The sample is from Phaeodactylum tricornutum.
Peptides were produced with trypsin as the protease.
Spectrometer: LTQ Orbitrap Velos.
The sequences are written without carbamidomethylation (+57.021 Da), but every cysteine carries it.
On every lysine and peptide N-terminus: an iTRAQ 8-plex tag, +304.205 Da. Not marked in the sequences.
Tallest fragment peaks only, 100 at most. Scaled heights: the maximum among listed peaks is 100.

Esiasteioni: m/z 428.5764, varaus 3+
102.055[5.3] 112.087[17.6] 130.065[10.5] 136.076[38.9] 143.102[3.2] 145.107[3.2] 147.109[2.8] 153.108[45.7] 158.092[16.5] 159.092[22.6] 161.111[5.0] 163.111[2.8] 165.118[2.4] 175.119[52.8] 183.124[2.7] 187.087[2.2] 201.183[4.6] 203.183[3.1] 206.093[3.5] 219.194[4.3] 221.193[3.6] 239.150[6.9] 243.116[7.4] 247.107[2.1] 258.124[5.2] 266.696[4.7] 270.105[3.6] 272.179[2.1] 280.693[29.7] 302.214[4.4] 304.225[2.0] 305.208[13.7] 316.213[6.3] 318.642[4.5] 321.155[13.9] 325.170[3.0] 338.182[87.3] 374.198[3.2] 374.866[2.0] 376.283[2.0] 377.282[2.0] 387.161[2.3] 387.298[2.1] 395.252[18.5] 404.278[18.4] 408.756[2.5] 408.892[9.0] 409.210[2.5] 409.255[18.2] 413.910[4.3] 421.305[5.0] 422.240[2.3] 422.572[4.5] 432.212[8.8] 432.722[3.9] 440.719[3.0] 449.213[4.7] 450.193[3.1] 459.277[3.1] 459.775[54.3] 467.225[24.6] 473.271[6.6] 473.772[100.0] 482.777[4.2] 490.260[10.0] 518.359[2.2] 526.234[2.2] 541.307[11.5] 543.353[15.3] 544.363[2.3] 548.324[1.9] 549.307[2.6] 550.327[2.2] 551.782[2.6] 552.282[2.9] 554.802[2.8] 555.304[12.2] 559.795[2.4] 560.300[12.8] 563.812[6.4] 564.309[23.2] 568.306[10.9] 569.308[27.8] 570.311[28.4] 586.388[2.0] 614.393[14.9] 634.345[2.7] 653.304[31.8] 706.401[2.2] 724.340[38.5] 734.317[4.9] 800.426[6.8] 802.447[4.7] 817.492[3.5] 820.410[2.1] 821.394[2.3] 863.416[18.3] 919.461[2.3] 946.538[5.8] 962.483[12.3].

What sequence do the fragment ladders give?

Taking the precursor at m/z 428.5764 with its charge of 3+, we get a neutral mass of 1282.707 Da.

y series read C-terminus first; origin at water plus a proton (19.018):
y1 175.119: +156.101 = R
y2 338.182: +163.063 = Y
y3 467.225: +129.043 = E
y4 653.304: +186.079 = W
y5 724.340: +71.036 = A
Intact peptide (MH+) less the final y ion: 559.37 = a gap that may be R + V, after taking off the terminal +304.21 (this step gives no order)

b ladder from the N-terminus, baseline proton = 1.007:
b1 404.278: +403.271 = V with the terminal +304.21
b 817.492: +413.214 = an unresolved gap
b 946.538: +129.046 = E
Spacing between the final b ion and MH+ minus water: 319.17 = a gap that may be R + Y (this step gives no order)

The complement of y 724.340 lies 156.10 from b 404.278: R

The peptide in the match is VRAWEYR, at 1282.709 Da by calculation.

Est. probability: 99%
Peak annotations: imm E 102.055; imm R-NH3 112.087; imm Y 136.076; y1-NH3 158.092; imm W 159.092; y1 175.119; int AW 258.124; b2-NH3^2+ 272.179; b2^2+ 280.693; b3^2+ 316.213; y4-NH3^2+ 318.642; y2-NH3 321.155; y2 338.182; a1 376.283; b1 404.278; b4^2+ 409.255; parent-H2O^3+ 422.572; y6-NH3^2+ 432.212; y6^2+ 440.719; y3-H2O 449.213; y3-NH3 450.193; y3 467.225; b5^2+ 473.772; b2-NH3 543.353; b6^2+ 555.304; b3-NH3 614.393; y4 653.304; y5 724.340; b4 817.492; y6-NH3 863.416; b5 946.538